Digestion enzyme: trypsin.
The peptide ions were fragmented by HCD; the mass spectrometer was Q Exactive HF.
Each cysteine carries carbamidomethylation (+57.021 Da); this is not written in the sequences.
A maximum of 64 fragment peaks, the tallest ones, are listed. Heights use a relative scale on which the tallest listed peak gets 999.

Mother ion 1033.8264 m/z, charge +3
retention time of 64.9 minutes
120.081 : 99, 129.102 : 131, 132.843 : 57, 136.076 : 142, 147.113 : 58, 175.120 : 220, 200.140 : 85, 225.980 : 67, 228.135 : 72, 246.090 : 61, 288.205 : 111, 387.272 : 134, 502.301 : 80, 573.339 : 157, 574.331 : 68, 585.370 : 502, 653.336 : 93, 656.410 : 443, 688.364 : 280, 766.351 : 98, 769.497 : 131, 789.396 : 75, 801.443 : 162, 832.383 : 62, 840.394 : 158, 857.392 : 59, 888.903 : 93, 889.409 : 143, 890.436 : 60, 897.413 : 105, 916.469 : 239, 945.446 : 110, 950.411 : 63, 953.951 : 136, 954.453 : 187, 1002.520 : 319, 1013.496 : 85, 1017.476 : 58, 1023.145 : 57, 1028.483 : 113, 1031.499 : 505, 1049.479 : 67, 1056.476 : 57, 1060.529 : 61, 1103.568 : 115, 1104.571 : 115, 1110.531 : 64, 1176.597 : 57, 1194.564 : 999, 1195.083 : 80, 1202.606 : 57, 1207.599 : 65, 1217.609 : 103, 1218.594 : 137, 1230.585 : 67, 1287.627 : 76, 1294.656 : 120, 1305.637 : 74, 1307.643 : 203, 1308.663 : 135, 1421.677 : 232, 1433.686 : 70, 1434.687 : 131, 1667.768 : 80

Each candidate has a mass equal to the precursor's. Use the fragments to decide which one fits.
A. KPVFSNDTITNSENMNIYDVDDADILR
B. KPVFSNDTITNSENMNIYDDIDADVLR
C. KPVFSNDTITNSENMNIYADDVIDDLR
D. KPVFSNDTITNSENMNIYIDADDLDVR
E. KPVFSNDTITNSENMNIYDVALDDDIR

B = KPVFSNDTITNSENMNIYDDIDADVLR. Matching b and y ions: 12 for A, 17 for B, 11 for C, 11 for D and 12 for E.

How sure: firm
Marked peaks: 120.081 imm(F), 136.076 imm(Y), 175.120 y1, 228.135 b4-NH3²⁺, 246.090 int(NM), 288.205 y2, 387.272 y3, 502.301 y4, 573.339 y5, 688.364 y6, 801.443 y7, 889.409 y15-H2O²⁺, 916.469 y8, 1002.520 b9, 1013.496 y9-H2O, 1031.499 y9, 1049.479 y18²⁺, 1103.568 b10, 1104.571 b10 13C, 1194.564 y10, 1217.609 b11, 1287.627 b12-NH3, 1307.643 y11, 1421.677 y12, 1433.686 b13